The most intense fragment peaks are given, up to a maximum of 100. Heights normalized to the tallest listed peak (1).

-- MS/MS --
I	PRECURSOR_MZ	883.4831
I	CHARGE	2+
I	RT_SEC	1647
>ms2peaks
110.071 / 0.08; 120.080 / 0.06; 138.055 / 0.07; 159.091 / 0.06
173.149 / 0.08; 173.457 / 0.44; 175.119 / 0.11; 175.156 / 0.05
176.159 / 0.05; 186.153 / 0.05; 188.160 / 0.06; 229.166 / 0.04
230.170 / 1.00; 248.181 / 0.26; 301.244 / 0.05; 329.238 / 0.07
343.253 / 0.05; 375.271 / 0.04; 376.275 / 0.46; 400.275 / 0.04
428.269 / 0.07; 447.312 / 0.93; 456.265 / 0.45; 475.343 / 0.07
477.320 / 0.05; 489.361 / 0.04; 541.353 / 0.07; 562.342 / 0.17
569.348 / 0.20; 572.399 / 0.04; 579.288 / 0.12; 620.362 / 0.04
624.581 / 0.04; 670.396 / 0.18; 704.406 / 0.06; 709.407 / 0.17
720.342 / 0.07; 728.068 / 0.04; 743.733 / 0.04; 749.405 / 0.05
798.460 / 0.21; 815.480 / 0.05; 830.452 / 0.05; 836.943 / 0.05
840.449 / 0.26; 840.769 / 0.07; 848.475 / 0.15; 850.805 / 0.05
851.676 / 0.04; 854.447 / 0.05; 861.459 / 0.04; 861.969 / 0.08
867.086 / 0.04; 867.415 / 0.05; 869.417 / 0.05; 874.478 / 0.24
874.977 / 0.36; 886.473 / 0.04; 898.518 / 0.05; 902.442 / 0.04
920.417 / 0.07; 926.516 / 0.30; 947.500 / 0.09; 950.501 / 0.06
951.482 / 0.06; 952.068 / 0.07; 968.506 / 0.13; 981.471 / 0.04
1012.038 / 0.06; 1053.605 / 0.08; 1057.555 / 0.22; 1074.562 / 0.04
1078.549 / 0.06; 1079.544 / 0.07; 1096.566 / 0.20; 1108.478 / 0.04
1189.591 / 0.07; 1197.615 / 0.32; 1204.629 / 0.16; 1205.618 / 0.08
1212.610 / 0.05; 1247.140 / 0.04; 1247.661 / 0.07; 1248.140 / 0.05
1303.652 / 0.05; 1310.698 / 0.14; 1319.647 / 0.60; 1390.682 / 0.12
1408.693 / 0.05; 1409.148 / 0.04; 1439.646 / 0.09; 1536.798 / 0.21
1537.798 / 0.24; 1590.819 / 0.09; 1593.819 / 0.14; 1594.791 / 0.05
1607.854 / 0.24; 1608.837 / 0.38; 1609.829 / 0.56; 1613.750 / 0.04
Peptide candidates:
- [+229.1629]-PELTQQMFDAK[+229.1629], 99%
Calculated monoisotopic mass: 1764.9486 Da | Explained intensity: 55% | Bond coverage: 9 of 10 | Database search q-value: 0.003 | Termini: one end was not made by the enzyme
Fragment matches: cleaved tag = 230.170, y2 = 447.312, b9 = 1319.647, y1 = 376.275, b2 = 456.265, parent-18^2 M+1 = 874.977, y8 = 1197.615, b6 = 926.516, y5 = 840.449, parent-18^2 = 874.478, b7 = 1057.555, b5 = 798.460, b3 = 569.348, y7 = 1096.566, b4 = 670.396, y3 = 562.342, y4 = 709.407, b8 = 1204.629, y9 = 1310.698, y6 = 968.506, b10 = 1390.682, a2 = 428.269, a3 = 541.353, y7-17 = 1079.544, y7-18 = 1078.549, F immonium = 120.080, y6-17 = 951.482, y6-18 = 950.501, a6 = 898.518

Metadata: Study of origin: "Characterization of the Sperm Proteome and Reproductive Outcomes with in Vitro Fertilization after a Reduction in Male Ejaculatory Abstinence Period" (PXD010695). Species sampled: Homo sapiens. Experimental condition: material: sperm from semen; clinical group: normal. Protease used: trypsin. Instrument and fragmentation method: Orbitrap Fusion, HCD.